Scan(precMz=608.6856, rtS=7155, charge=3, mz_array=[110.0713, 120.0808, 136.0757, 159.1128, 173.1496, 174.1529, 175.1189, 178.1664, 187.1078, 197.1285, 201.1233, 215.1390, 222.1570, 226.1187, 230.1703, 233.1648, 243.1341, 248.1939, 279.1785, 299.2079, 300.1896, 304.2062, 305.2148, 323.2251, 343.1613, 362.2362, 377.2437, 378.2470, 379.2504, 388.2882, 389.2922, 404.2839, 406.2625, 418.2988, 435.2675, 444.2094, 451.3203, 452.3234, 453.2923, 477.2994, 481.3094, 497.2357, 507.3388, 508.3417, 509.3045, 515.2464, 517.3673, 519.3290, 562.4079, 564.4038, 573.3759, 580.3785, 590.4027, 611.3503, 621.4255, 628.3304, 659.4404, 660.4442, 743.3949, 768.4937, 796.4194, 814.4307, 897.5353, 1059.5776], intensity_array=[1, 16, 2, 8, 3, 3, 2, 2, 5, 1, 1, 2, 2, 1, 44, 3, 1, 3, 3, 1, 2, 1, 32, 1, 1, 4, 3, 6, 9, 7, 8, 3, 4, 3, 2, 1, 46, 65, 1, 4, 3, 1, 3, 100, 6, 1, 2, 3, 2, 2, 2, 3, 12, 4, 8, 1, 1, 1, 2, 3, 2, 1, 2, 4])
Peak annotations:
y1 +K(tmtpro): 451.3203
y2 +G: 508.3417
y3 +I: 621.4255
y4 +F: 768.4937
y5 +E: 897.5353
b2 +SV: 187.1078
b3 +L: 300.1896
b8: 743.3949
b9 +A: 814.4307
b9-H2O: 796.4194
a2: 159.1128
internal-LT-H2O: 197.1285
internal-LT: 215.1390
internal-LE: 243.1341
internal-GGLD: 343.1613
immonium F: 120.0808
whole tag: 305.2148
Proposed peptide: SVLTGGLDALEFIGK(tmtpro)
Posterior probability: 99%
Elemental formula: C77[13C]7H139N17[15N]2O25
Share of listed intensity explained: 49%
Cleavages seen: 9 of 14
Protein: Protein Noxp20 (Fam114a1, Q9D281)
Protein positions: 223-237
Organism: Mus musculus
Precursor neutral mass: 1823.035 Da

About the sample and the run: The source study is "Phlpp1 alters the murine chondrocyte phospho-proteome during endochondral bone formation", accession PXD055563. The biological source of the sample is Mus musculus. The proteins had been digested by trypsin. MS instrument: Orbitrap Fusion Lumos.